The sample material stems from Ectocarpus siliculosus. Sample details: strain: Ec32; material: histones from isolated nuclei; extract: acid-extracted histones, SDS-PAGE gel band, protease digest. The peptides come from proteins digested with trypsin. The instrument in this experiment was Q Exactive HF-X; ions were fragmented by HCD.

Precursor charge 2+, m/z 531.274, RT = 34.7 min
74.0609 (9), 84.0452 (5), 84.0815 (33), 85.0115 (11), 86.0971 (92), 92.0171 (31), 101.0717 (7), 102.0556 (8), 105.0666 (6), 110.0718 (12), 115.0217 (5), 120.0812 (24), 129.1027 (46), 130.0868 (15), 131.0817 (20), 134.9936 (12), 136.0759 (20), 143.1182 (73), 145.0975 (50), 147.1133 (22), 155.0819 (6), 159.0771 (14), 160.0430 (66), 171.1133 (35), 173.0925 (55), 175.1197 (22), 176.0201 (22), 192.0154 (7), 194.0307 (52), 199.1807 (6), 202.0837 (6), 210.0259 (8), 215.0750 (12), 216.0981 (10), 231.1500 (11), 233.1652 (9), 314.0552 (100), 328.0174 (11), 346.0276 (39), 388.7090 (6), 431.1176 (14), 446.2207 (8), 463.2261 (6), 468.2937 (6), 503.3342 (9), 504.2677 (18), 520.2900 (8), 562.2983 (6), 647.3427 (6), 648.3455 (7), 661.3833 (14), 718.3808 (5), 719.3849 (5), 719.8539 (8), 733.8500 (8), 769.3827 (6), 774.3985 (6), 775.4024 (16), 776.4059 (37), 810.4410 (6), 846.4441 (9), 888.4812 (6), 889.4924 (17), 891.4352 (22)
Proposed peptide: GLDDGIRGMK
Est. probability: 90%
Also possible: none found
Monoisotopic mass: 1060.5335 Da | Bond coverage: 4 of 9 | From protein: peptidylprolyl isomerase (Esi_0125_0019, D7FIZ9) | Residues: 170-179 | Species: Ectocarpus siliculosus | Precursor neutral mass: 1060.533 Da
Annotation: 147.1133 -> y1, 661.3833 -> y6, 776.4059 -> y7, 388.7090 -> y7++, 891.4352 -> y8, 446.2207 -> y8++, 171.1133 -> b2, 129.1027 -> y1-H2O, 130.0868 -> y1-NH3, 143.1182 -> a2, 84.0815 -> imm. K-NH3, 86.0971 -> imm. L/I